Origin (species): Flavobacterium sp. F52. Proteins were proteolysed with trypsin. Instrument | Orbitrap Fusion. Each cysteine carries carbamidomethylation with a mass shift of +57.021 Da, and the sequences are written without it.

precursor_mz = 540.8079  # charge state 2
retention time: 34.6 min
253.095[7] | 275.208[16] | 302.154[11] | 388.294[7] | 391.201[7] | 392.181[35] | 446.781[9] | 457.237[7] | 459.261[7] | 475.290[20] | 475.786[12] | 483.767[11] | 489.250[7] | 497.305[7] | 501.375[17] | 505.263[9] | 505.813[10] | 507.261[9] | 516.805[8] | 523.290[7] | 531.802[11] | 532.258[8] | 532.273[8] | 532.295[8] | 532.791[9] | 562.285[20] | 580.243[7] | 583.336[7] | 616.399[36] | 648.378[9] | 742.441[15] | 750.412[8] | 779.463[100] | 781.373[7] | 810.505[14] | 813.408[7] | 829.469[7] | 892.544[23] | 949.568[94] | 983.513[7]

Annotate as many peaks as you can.
| m/z | ion |
|---|---|
| 275.208 | y2 +KK |
| 388.294 | y3 +I |
| 501.375 | y4 +L |
| 616.399 | y5 +D |
| 779.463 | y6 +Y |
| 892.544 | y7 +L |
| 446.781 | y7^2 |
| 949.568 | y8 +G |
| 475.290 | y8^2 |
| 302.154 | b3 +MGL |
| 580.243 | b5 +YD |
| 531.802 | precursor-H2O^2 |
| 532.295 | precursor-NH3^2 |
| 392.181 | int LYD |
| 505.263 | int LYDL |

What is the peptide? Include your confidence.
MGLYDLIKK
Conf.: secure, 99%

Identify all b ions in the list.
b3 and b5.

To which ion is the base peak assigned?
The ion y6 accounts for m/z 779.463: the last 6 residues (YDLIKK), charge 1+.

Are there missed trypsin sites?
Cleavage did not occur after K8; the total is 1.

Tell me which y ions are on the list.
y2, y3, y4, y5, y6, y7 and y8.